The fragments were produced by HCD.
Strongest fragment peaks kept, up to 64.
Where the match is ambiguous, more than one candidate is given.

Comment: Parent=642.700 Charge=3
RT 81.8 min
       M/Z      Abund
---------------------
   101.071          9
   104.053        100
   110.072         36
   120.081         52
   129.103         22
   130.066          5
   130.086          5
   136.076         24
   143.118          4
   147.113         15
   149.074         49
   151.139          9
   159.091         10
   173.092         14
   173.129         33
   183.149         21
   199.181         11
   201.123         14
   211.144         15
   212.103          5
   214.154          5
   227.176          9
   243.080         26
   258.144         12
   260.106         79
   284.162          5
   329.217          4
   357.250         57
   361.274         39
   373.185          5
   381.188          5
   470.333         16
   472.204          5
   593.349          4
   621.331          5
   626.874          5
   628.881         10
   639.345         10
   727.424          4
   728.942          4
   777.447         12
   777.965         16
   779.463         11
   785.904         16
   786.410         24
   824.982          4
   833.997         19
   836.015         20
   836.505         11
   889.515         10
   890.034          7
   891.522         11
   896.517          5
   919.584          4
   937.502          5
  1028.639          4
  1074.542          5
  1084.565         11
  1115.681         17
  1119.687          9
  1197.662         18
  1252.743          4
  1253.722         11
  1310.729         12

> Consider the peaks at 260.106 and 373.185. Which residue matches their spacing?
Observed difference: 113.079. Matching residue: leucine or isoleucine (L/I). Residue mass: 113.084.

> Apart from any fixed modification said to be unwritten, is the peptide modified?
Nope.

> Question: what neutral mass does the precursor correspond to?
The value is 1925.078 Da, the product of (m/z − 1.00728) and 3.

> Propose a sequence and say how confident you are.
1. MQITSLHSLNAFLLPIK (prob. 0.99)

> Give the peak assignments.
147.11 -> y1 +K | 357.25 -> y3 +PI | 470.33 -> y4 +L | 1028.64 -> y9 | 1115.68 -> y10 +S | 1252.74 -> y11 +H | 626.87 -> y11^2 | 777.45 -> y14^2 +TSL | 834.00 -> y15^2 +I | 260.11 -> b2 +MQ | 373.19 -> b3 +I | 129.10 -> y1-H2O | 130.09 -> y1-NH3 | 889.52 -> y16-NH3^2 | 243.08 -> b2-NH3 | 173.13 -> internal SL-CO | 183.15 -> internal LP-CO | 199.18 -> internal LL-CO | 201.12 -> internal SL | 211.14 -> internal LP | 227.18 -> internal LL | 101.07 -> imm(Q) | 104.05 -> imm(M) | 110.07 -> imm(H) | 120.08 -> imm(F)

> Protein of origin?
GMP synthase [glutamine-hydrolyzing] (GMPS, P49915), residues 499 to 515.

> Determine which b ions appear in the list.
b2 and b3.

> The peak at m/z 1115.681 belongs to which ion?
m/z 1115.681: y10, the last 10 residues (SLNAFLLPIK), charge 1+.